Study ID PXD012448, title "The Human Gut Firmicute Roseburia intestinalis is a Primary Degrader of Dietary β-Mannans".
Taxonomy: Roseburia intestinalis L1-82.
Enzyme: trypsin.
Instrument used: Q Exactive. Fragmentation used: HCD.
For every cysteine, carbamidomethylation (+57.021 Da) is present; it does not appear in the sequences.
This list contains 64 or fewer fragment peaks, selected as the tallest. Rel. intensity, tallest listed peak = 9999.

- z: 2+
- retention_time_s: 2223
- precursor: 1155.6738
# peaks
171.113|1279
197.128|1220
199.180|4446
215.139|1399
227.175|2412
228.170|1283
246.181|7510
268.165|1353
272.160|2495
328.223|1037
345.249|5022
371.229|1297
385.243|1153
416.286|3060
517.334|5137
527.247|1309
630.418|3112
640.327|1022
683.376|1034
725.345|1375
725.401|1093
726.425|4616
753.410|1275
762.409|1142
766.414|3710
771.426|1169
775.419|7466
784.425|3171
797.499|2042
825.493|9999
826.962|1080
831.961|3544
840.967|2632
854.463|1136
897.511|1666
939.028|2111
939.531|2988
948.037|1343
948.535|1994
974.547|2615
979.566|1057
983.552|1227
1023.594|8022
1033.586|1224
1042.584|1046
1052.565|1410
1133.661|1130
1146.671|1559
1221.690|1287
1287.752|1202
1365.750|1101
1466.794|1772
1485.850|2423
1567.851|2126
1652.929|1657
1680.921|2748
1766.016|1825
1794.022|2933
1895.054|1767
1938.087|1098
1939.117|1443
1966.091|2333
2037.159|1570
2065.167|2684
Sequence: LIGSAQRVPTPTGSTTILTAVVK (confidence 0.99)
Elemental formula: C102H180N28O32 | Precursor error: +0.5 ppm | Explained intensity: 86% | Bond coverage: 14 of 22 | Observed mass: 2309.333 Da | Stretches of unproven order: G3-S4, A5-R7, P9-T10, P11-T12, G13-S14, V22-K23
Matched peaks: 171.113 is internal-IG, 197.128 is internal-VP, 199.180 is a2, 215.139 is internal-TI, 227.175 is b2, 228.170 is y2-H2O, 246.181 is y2, 272.160 is internal-TAV, 328.223 is y3-NH3, 345.249 is y3, 371.229 is b4, 385.243 is internal-LTAV, 416.286 is y4, 517.334 is y5, 630.418 is y6, 683.376 is b14 2+, 726.425 is b7, 775.419 is b16-H2O 2+, 784.425 is b16 2+, 797.499 is a8, 825.493 is b8, 831.961 is b17-H2O 2+, 840.967 is b17 2+, 897.511 is b18 2+, 939.028 is b19-H2O 2+, 939.531 is b19-H2O 2+ iso1, 948.037 is b19 2+, 948.535 is b19 2+ iso1, 974.547 is b20-H2O 2+, 983.552 is b20 2+, 1023.594 is b10, 1033.586 is y21-H2O 2+, 1042.584 is y21 2+, 1146.671 is parent-H2O 2+, 1221.690 is b12, 1287.752 is y13, 1365.750 is b14, 1466.794 is b15, 1485.850 is y15, 1567.851 is b16, 1652.929 is a17, 1680.921 is b17, 1766.016 is a18, 1794.022 is b18, 1895.054 is b19, 1966.091 is b20, 2037.159 is a21, 2065.167 is b21